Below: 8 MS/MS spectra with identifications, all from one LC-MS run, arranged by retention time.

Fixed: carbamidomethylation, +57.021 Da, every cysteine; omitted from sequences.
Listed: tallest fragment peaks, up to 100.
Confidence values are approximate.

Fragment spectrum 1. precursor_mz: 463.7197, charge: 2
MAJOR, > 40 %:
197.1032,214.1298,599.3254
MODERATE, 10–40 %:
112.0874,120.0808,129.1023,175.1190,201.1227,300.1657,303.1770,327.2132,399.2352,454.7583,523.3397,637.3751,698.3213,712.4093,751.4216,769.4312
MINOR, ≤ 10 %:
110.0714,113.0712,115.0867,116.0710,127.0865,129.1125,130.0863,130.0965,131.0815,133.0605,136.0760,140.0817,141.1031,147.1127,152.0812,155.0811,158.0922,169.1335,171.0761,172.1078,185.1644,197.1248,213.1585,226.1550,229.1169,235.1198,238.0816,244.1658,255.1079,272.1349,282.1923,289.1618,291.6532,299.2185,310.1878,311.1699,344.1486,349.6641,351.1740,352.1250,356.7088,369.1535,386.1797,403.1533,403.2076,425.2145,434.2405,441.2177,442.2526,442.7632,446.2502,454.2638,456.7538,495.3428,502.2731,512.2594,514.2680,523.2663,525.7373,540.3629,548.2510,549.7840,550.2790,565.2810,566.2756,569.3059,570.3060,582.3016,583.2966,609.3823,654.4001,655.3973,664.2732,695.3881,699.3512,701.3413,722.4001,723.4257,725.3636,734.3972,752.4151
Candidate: DLDAAHER
Estimated confidence: fairly high
Alternatives: none
Modified residues: none; Elemental formula: C37H59N13O15; Calculated mass: 925.4254 Da; Backbone bonds with an ion: 5 of 7; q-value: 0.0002; From protein: Synemin (Synm, Q70IV5); Position in protein: 143-150; Organism: Mus musculus
Assignments: 175.1190 y1; 441.2177 y3; 512.2594 y4; 583.2966 y5; 698.3213 y6; 349.6641 y6²⁺; 229.1169 b2; 344.1486 b3; 158.0922 y1-NH3; 565.2810 y5-H2O; 566.2756 y5-NH3; 201.1227 a2; 110.0714 imm(H); 112.0874 imm(R-NH3); 129.1125 imm(R)

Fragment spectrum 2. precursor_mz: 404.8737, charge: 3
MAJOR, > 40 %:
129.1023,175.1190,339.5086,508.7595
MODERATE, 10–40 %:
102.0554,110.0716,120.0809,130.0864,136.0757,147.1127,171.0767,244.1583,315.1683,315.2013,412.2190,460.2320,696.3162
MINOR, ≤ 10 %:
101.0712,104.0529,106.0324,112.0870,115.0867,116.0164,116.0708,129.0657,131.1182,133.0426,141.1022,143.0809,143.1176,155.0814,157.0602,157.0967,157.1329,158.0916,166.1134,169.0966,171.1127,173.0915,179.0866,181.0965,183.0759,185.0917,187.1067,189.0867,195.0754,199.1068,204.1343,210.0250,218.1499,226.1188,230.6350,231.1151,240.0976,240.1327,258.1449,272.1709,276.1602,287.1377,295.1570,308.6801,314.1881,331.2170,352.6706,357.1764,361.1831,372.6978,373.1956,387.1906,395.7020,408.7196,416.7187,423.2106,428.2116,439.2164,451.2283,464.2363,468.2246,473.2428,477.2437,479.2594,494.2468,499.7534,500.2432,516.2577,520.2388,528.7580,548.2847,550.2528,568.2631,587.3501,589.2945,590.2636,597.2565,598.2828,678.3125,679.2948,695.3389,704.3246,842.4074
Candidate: (pyro)-QREAEEGVRR
Estimated confidence: fairly high
Alternatives: none
Modified residues: cyclisation to pyroglutamate on the N-terminus; Elemental formula: C48H81N19O18; Calculated mass: 1211.6007 Da; Backbone bonds with an ion: 7 of 9; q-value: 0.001; From protein: Plectin (Plec, Q9QXS1); Position in protein: 2704-2713; Organism: Mus musculus
Assignments: 175.1190 y1; 331.2170 y2; 166.1134 y2²⁺; 244.1583 y4²⁺; 308.6801 y5²⁺; 373.1956 y6²⁺; 408.7196 y7²⁺; 473.2428 y8²⁺; 468.2246 b4; 597.2565 b5; 158.0916 y1-NH3; 314.1881 y2-NH3; 464.2363 y8-H2O²⁺; 101.0712 imm(Q); 102.0554 imm(E); 112.0870 imm(R-NH3)

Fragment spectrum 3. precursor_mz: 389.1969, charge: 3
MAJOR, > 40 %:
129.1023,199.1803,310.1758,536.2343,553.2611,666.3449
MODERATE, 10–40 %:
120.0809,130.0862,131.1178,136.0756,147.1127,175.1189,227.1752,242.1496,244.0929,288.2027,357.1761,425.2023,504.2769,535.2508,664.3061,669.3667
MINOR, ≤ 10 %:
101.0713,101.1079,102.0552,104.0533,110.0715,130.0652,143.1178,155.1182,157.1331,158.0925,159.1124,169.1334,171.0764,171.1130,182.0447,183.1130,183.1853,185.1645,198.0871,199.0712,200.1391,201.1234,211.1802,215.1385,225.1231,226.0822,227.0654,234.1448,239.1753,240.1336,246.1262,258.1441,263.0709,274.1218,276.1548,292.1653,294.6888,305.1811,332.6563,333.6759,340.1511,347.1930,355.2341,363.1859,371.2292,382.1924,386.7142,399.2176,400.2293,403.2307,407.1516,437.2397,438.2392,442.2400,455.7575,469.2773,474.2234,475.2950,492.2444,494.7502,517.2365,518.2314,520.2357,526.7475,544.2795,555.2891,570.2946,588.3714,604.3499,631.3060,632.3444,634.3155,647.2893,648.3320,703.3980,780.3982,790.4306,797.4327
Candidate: LDM(ox)SDLKAEK
Estimated confidence: fairly high
Alternatives: none
Modified residues: oxidation on M3; Elemental formula: C48H84N12O19S; Calculated mass: 1164.5696 Da; Backbone bonds with an ion: 7 of 9; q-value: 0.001
Assignments: 147.1127 y1; 276.1548 y2; 347.1930 y3; 588.3714 y5; 294.6888 y5²⁺; 703.3980 y6; 790.4306 y7; 526.7475 y9²⁺; 129.1023 y1-H2O; 130.0862 y1-NH3; 258.1441 y2-H2O; 386.7142 y7-H2O²⁺; 494.7502 y9-CH4SO²⁺; 518.2314 y9-NH3²⁺; 201.1234 a2; 101.1079 imm(K); 102.0552 imm(E); 104.0533 imm(M)

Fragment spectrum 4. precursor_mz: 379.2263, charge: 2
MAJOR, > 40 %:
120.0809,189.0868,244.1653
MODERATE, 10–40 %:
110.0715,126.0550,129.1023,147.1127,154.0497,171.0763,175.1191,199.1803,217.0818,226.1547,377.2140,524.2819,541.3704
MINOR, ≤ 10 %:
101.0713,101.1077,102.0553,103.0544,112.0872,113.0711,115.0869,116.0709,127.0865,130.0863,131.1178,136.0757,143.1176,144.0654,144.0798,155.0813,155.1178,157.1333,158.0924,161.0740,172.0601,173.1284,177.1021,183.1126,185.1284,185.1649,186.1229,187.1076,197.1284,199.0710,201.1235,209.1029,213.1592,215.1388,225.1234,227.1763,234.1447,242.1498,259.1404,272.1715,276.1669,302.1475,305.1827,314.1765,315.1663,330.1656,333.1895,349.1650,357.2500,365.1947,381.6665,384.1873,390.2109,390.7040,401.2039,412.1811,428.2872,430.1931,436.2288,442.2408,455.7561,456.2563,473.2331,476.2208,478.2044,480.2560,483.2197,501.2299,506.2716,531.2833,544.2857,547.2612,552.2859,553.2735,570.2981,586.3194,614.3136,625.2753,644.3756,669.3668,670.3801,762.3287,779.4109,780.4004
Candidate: SELAIPK
Estimated confidence: high
Alternatives: none
Modified residues: none; Elemental formula: C34H60N8O11; Calculated mass: 756.4382 Da; Backbone bonds with an ion: 5 of 6; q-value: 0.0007; From protein: Junctophilin-1 (Jph1, Q9ET80); Position in protein: 611-617; Organism: Mus musculus
Assignments: 147.1127 y1; 244.1653 y2; 357.2500 y3; 428.2872 y4; 541.3704 y5; 217.0818 b2; 330.1656 b3; 401.2039 b4; 129.1023 y1-H2O; 130.0863 y1-NH3; 226.1547 y2-H2O; 199.0710 b2-H2O; 189.0868 a2; 101.1077 imm(K); 102.0553 imm(E)
Probably mixed in: KGEDALFTTR, 3+, precursor 379.87. Ions: 175.1191 y1; 186.1229 b2; 276.1669 y2; 315.1663 b3; 377.2140 y3; 430.1931 b4; 501.2299 b5; 524.2819 y4; 614.3136 b6

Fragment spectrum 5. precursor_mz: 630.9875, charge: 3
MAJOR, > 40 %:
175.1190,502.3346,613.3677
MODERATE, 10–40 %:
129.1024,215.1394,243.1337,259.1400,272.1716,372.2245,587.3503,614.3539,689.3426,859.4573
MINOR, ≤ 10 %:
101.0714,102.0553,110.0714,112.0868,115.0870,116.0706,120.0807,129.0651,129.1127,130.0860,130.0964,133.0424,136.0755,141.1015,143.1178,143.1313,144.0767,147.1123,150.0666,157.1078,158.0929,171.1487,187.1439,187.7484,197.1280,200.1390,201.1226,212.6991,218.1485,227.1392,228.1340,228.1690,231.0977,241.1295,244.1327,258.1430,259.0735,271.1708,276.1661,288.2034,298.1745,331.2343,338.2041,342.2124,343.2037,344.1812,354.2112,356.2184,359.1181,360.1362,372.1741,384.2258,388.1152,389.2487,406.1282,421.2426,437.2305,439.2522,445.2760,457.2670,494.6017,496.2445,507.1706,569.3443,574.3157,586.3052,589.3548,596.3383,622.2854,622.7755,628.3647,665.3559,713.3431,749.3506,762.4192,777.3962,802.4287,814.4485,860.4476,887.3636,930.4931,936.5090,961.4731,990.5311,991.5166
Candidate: VKNLTEEM(ox)AGLDENIAK
Estimated confidence: fairly high
Alternatives: none
Modified residues: oxidation on M8; Elemental formula: C79H135N21O30S; Calculated mass: 1889.9404 Da; Backbone bonds with an ion: 12 of 16; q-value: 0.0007
Assignments: 147.1123 y1; 218.1485 y2; 331.2343 y3; 445.2760 y4; 574.3157 y5; 689.3426 y6; 802.4287 y7; 859.4573 y8; 930.4931 y9; 228.1690 b2; 342.2124 b3; 343.2037 b6²⁺; 961.4731 b8; 129.1024 y1-H2O; 130.0860 y1-NH3; 200.1390 y2-H2O; 201.1226 y2-NH3; 102.0553 imm(E)

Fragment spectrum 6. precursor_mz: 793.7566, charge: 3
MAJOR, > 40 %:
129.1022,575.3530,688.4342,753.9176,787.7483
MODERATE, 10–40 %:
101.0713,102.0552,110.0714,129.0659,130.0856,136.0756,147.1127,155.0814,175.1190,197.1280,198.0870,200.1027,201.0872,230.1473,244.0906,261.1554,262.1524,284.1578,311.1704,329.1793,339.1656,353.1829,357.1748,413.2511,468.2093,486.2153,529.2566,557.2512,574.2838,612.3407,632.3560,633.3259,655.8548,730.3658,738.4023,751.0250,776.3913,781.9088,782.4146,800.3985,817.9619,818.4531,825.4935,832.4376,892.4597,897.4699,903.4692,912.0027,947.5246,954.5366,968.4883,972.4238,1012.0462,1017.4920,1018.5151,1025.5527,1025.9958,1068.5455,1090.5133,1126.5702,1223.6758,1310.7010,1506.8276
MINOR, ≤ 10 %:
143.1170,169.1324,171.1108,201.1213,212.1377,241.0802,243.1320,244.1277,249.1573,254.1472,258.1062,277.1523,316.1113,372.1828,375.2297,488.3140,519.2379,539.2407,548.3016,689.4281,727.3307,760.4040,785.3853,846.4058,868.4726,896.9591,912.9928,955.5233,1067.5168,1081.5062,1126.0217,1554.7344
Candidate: EGGLEASTKPVSPTAEHLSLTVR
Estimated confidence: high
Alternatives: none
Modified residues: none; Elemental formula: C102H171N29O36; Calculated mass: 2378.2442 Da; Backbone bonds with an ion: 16 of 22; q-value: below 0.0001; From protein: PGC-1 and ERR-induced regulator in muscle protein 1 (Perm1, Q149B8); Position in protein: 704-726; Organism: Mus musculus
Assignments: 175.1190 y1; 375.2297 y3; 488.3140 y4; 575.3530 y5; 688.4342 y6; 825.4935 y7; 413.2511 y7²⁺; 954.5366 y8; 1223.6758 y11; 612.3407 y11²⁺; 1310.7010 y12; 655.8548 y12²⁺; 1506.8276 y14; 753.9176 y14²⁺; 817.9619 y15²⁺; 868.4726 y16²⁺; 912.0027 y17²⁺; 947.5246 y18²⁺; 1012.0462 y19²⁺; 244.0906 b3; 357.1748 b4; 486.2153 b5; 557.2512 b6; 1554.7344 b16; 846.4058 b17²⁺; 339.1656 b4-H2O; 468.2093 b5-H2O; 539.2407 b6-H2O; 727.3307 b8-H2O; 102.0552 a1; 329.1793 a4; 529.2566 a6; 787.7483 precursor-H2O³⁺; 143.1170 internal GL-CO; 169.1324 internal PV-CO; 171.1108 internal GL; 197.1280 internal PV; 201.0872 internal EA; 201.1213 internal LS; 212.1377 internal TK-H2O; 230.1473 internal TK; 243.1320 internal LE; 284.1578 internal PVS; 110.0714 imm(H)

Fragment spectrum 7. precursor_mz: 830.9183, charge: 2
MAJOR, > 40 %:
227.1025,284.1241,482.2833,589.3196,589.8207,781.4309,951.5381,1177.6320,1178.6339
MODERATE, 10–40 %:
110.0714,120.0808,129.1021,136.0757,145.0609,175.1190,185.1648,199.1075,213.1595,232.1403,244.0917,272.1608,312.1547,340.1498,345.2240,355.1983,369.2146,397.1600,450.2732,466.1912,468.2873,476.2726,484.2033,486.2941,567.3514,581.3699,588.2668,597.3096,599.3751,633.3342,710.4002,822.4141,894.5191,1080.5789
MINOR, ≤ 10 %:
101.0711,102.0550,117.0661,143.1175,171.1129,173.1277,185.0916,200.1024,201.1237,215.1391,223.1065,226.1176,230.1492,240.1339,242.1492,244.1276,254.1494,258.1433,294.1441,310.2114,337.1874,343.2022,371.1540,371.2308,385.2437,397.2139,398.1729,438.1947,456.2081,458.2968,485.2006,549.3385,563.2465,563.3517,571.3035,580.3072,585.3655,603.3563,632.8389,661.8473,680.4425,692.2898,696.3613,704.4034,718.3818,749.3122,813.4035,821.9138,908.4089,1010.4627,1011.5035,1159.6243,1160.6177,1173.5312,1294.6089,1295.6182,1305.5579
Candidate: (pyro)-QDLGSPEGIALDHLGR
Estimated confidence: high
Alternatives: none
Modified residues: cyclisation to pyroglutamate on the N-terminus; Elemental formula: C71H113N21O25; Calculated mass: 1659.8216 Da; Backbone bonds with an ion: 13 of 15; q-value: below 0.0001; From protein: Nidogen-1 (Nid1, P10493); Position in protein: 1016-1031; Organism: Mus musculus
Assignments: 175.1190 y1; 232.1403 y2; 345.2240 y3; 482.2833 y4; 597.3096 y5; 710.4002 y6; 781.4309 y7; 894.5191 y8; 951.5381 y9; 476.2726 y9²⁺; 1080.5789 y10; 1177.6320 y11; 589.3196 y11²⁺; 632.8389 y12²⁺; 340.1498 b3; 484.2033 b5; 1159.6243 y11-H2O; 466.1912 b5-H2O; 563.2465 b6-H2O; 692.2898 b7-H2O; 749.3122 b8-H2O; 312.1547 a3; 456.2081 a5; 821.9138 precursor-H2O²⁺; 117.0661 internal GS-CO; 143.1175 internal LG-CO; 145.0609 internal GS; 171.1129 internal LG; 185.0916 internal SP; 199.1075 internal PE-CO; 227.1025 internal PE; 240.1339 internal LGS-H2O; 242.1492 internal GIA; 258.1433 internal LGS; 284.1241 internal PEG; 355.1983 internal LGSP; 371.1540 internal GSPE; 101.0711 imm(Q); 102.0550 imm(E); 110.0714 imm(H); 589.8207 y11²⁺ iso1; 1160.6177 y11-H2O iso1; 1178.6339 y11 iso1

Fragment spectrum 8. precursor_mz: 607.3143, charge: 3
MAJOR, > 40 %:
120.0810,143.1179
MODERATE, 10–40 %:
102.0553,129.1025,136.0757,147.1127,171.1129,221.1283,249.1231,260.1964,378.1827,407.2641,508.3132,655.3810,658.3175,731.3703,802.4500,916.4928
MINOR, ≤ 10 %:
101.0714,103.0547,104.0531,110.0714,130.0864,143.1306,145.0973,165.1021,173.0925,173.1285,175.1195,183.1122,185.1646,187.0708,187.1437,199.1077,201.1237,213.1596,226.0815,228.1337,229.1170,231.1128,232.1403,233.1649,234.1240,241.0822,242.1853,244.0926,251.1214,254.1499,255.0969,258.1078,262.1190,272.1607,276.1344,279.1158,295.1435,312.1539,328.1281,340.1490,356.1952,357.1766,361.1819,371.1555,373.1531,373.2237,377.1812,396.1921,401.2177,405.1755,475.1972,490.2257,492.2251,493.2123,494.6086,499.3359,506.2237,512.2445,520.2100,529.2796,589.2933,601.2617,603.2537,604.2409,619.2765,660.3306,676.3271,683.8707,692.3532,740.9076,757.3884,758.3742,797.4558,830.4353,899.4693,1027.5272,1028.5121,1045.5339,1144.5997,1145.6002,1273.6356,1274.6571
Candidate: GLTFQEVENFFTFLK
Estimated confidence: high
Alternatives: none
Modified residues: none; Elemental formula: C88H126N18O24; Calculated mass: 1818.9192 Da; Backbone bonds with an ion: 12 of 14; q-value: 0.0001; From protein: Calcium uptake protein 1, mitochondrial (Micu1, Q8VCX5); Position in protein: 360-374; Organism: Mus musculus
Assignments: 147.1127 y1; 260.1964 y2; 407.2641 y3; 508.3132 y4; 655.3810 y5; 802.4500 y6; 916.4928 y7; 1045.5339 y8; 1144.5997 y9; 1273.6356 y10; 171.1129 b2; 272.1607 b3; 676.3271 b6; 129.1025 y1-H2O; 130.0864 y1-NH3; 242.1853 y2-H2O; 899.4693 y7-NH3; 1027.5272 y8-H2O; 1028.5121 y8-NH3; 692.3532 y11-H2O²⁺; 254.1499 b3-H2O; 401.2177 b4-H2O; 529.2796 b5-H2O; 658.3175 b6-H2O; 757.3884 b7-H2O; 758.3742 b7-NH3; 143.1179 a2; 201.1237 internal EV-CO; 221.1283 internal TF-CO; 226.0815 internal EN-H2O; 229.1170 internal EV; 231.1128 internal TF-H2O; 234.1240 internal NF-CO; 244.0926 internal EN; 249.1231 internal TF; 258.1078 internal QE; 262.1190 internal NF; 276.1344 internal FQ; 295.1435 internal FF; 357.1766 internal QEV; 377.1812 internal TFQ; 378.1827 internal FFT-H2O; 396.1921 internal FFT; 405.1755 internal FQE; 490.2257 internal VENF; 506.2237 internal TFQE; 101.0714 imm(Q); 102.0553 imm(E); 120.0810 imm(F); 1145.6002 y9 iso1

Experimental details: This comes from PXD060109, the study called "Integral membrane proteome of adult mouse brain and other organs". The origin of the sample is Mus musculus. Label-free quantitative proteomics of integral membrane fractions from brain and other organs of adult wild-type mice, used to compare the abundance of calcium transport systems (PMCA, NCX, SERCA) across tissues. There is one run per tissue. The sample: genotype: wild type; material: skeletal muscle; extract: integral membrane fraction (carbonate-extracted); time: adult. Proteolysis was carried out with trypsin.